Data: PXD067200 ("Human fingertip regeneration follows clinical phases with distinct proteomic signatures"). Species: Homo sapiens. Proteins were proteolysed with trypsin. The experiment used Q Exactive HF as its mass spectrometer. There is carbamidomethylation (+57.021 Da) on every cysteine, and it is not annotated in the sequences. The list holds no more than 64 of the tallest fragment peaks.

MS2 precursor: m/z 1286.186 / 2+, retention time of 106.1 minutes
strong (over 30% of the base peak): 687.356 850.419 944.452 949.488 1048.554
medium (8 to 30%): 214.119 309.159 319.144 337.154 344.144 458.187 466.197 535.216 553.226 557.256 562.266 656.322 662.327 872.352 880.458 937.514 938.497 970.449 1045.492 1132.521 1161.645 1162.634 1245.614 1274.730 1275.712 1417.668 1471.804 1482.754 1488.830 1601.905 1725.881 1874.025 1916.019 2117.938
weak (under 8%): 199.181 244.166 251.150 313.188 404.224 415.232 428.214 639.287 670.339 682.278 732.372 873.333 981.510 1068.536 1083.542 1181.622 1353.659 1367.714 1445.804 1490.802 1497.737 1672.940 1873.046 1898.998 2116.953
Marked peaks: 404.224 -> y_3 +TQR | 687.356 -> y_5 +PW | 850.419 -> y_6 +Y | 949.488 -> y_7 +V | 1048.554 -> y_8 +V | 1161.645 -> y_9 +L | 1274.730 -> y_10 +L | 1488.830 -> y_12 +GR[Deamidated] | 1601.905 -> y_13 +L | 1672.940 -> y_14 +A | 1916.019 -> y_17 +GGE | 214.119 -> b_2 +VN | 313.188 -> b_3 +V | 428.214 -> b_4 +D | 557.256 -> b_5 +E | 656.322 -> b_6 +V | 970.449 -> b_10 | 1083.542 -> b_11 +L | 670.339 -> y_5-NH3 | 1471.804 -> y_12-NH3 | 1898.998 -> y_17-NH3 | 639.287 -> b_6-NH3 | 344.144 -> int. VDE | 458.187 -> int. NVDE
Candidate sequences:
#1 VNVDEVGGEALGR[Deamidated]LLVVYPWTQR - high
Mods: citrullination on R13
Elemental formula: C116H183N31O35
Theoretical neutral mass: 2570.3493 Da
Share of listed intensity explained: 54%
Backbone bonds with an ion: 15 of 22
From protein: Hemoglobin subunit beta (HBB, P68871)
Residues: 19-41
Species: Homo sapiens
Observed mass: 2570.357 Da